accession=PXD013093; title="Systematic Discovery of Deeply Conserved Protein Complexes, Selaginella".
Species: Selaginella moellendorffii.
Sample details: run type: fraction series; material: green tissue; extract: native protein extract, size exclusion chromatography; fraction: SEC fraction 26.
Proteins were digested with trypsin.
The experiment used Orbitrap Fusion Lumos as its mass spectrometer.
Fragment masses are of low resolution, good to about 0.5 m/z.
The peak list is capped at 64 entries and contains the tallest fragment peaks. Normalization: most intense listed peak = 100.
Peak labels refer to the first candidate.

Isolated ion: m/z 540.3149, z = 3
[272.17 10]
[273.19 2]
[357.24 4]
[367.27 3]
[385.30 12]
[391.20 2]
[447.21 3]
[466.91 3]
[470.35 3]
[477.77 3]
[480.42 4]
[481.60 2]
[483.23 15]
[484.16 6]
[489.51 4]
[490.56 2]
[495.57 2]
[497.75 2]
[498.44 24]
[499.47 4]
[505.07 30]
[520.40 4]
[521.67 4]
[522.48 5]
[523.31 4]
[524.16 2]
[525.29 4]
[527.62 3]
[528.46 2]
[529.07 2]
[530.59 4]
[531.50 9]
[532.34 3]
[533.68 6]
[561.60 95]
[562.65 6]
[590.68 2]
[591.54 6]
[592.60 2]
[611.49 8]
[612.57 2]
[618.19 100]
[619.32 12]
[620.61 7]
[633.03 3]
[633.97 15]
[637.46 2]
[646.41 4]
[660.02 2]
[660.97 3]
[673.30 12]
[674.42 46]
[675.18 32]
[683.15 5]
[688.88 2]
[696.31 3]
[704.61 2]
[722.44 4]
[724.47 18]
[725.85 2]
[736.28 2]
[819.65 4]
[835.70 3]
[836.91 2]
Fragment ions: y11++ (618.19) | y10++ (561.60) | y12++ (674.42) | y9++ (505.07) | b5 (498.44) | y13+++ (483.23) | b4 (385.30) | b3 (272.17) | b6 (611.49) | b5 isotope (499.47) | b4-H2O (367.27) | b6 isotope (612.57)
Ranked matches:
1. GDVLLIDNLAVLHAR, good, 90%
PTMs: none; Error: +1.6 ppm; Intensity explained: 59%; Bonds covered: 5 of 14; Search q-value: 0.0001; Source protein: TauD/TfdA-like domain-containing protein (SELMODRAFT_131940, D8RCF9); Position in protein: 297-311; Order not fixed by the main ion series: G1-D2, D7-R15